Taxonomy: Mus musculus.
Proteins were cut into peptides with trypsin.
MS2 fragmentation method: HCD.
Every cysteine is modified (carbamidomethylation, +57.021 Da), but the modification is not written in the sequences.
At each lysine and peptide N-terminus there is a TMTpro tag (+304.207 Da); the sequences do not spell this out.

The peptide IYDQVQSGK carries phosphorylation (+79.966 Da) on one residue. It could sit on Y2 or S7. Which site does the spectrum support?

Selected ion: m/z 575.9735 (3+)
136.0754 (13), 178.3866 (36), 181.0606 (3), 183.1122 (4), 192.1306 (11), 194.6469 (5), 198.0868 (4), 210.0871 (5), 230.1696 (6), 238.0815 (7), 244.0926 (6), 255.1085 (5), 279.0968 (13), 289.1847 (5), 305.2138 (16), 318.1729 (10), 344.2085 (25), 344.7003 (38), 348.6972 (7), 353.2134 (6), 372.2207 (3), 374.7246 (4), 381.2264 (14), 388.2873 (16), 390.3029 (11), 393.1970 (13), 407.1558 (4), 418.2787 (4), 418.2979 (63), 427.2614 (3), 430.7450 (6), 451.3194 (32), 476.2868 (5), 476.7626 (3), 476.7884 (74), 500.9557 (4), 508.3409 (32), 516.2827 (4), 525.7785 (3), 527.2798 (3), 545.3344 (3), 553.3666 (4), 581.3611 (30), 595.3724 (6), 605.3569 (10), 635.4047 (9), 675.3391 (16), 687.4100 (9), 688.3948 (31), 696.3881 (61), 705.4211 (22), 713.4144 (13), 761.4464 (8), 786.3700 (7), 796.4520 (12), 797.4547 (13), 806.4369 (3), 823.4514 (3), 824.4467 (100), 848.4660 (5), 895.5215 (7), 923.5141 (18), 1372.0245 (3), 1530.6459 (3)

The peptide is IYDQVQS(+79.97)GK, with the modification on S7. For b2 at 581.3611, b3 at 696.3881 and b4 at 824.4467, S7 gives a match and placement on Y2 gives none.

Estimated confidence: firm, 99%
Identified fragments:
| m/z | ion |
|---|---|
| 451.3194 | y1 |
| 508.3409 | y2 |
| 675.3391 | y3 |
| 418.2979 | b1 |
| 581.3611 | b2 |
| 696.3881 | b3 |
| 824.4467 | b4 |
| 923.5141 | b5 |
| 289.1847 | y3-H3PO4²⁺ |
| 705.4211 | y4-H3PO4 |
| 786.3700 | y4-NH3 |
| 353.2134 | y4-H3PO4²⁺ |
| 393.1970 | y4-H2O²⁺ |
| 806.4369 | b4-H2O |
| 390.3029 | a1 |
| 553.3666 | a2 |
| 796.4520 | a4 |
| 895.5215 | a5 |
| 244.0926 | internal DQ |
| 279.0968 | internal YD |
| 407.1558 | internal YDQ |
| 136.0754 | imm(Y) |
| 305.2138 | intact tag |